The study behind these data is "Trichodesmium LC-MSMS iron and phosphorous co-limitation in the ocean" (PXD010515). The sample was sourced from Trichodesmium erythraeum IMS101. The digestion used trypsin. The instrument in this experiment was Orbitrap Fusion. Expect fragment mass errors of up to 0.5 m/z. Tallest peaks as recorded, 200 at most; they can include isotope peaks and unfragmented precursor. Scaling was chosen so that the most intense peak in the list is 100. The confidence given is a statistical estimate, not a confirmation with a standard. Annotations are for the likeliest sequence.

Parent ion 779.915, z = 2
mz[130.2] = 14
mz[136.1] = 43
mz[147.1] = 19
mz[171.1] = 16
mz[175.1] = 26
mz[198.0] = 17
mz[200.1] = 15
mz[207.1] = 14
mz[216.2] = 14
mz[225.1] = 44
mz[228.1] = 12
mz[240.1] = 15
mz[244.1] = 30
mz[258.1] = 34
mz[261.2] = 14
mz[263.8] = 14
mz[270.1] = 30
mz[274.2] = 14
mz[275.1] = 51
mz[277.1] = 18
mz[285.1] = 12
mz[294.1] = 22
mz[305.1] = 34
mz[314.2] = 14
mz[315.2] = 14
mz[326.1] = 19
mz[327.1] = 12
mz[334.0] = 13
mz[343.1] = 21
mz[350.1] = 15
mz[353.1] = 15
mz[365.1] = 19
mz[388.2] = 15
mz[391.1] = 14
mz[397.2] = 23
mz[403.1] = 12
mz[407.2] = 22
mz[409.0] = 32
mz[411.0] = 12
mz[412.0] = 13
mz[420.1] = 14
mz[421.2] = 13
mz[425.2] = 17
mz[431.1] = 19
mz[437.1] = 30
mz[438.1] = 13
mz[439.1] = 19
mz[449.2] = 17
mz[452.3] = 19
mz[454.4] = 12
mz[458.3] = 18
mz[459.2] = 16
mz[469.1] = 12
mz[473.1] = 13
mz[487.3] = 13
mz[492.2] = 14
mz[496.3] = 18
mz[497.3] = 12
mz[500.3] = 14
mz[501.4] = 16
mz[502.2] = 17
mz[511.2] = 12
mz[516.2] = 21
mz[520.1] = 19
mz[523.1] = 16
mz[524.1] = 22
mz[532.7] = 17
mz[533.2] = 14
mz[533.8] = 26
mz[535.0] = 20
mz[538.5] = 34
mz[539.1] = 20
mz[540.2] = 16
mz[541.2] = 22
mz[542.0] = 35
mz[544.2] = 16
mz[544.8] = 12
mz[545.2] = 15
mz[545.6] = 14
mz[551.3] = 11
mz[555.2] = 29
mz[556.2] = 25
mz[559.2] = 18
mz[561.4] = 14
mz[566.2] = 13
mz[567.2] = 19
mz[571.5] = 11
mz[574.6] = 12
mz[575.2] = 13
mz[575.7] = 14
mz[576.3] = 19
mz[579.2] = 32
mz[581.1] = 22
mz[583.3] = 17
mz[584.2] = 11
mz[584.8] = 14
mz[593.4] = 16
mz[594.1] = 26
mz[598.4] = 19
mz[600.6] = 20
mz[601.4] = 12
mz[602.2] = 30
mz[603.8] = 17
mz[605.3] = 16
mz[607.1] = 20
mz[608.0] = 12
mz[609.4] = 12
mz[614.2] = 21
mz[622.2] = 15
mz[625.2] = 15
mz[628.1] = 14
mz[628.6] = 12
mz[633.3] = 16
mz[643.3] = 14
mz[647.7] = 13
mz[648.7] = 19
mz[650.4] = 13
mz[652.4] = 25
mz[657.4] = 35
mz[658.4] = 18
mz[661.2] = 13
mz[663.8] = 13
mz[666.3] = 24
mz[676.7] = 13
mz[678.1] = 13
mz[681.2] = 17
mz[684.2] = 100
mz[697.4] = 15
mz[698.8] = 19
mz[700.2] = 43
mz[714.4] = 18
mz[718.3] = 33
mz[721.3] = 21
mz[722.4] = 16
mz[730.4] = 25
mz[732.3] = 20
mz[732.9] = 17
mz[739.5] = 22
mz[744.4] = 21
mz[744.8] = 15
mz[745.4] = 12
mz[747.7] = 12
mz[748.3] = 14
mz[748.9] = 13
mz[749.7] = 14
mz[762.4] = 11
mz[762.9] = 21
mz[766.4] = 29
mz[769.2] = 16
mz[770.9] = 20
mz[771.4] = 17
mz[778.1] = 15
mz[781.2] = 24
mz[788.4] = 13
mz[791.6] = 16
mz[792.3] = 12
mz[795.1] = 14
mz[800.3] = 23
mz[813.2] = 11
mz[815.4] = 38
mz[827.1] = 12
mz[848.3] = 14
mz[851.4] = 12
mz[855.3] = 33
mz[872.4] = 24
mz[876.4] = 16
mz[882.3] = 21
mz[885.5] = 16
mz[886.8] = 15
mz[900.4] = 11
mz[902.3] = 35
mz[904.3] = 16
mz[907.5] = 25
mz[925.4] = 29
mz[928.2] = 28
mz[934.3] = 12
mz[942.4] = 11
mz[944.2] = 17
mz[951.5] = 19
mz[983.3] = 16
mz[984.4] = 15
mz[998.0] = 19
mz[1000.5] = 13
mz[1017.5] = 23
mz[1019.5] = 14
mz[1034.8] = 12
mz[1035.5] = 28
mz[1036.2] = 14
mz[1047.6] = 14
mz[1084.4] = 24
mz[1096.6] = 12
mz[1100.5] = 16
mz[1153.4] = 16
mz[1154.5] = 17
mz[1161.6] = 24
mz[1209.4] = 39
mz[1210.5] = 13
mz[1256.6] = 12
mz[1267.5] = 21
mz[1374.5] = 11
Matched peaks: y1 +K (147.1); y2 +Q (275.1); y3 +L (388.2); y6 +PTA (657.4); y7 +S (744.4); y8 +Y (907.5); y9 +Q (1035.5); b2 +HS (225.1); b4 +SL (425.2); b6 +VQ (652.4); b7 +Y (815.4); b8 +S (902.3); b10 +PT (1100.5); y2-NH3 (258.1); b3-H2O (294.1); b4-H2O (407.2); b11-NH3 (1154.5); a4 (397.2); prec-H2O^2+ (770.9); immonium Y (136.1); y6 13C (658.4)
Sequences that fit: {"HSSLVQYSPTALQK": "99%"}
Modified residues: none
Formula: C69H111N19O22
Calculated mass: 1557.8151 Da
Matched intensity: 15%
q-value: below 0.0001
Taxon: Trichodesmium erythraeum
Observed mass: 1557.815 Da
Stretches of unproven order: H1-S2, S3-L4, P9-T10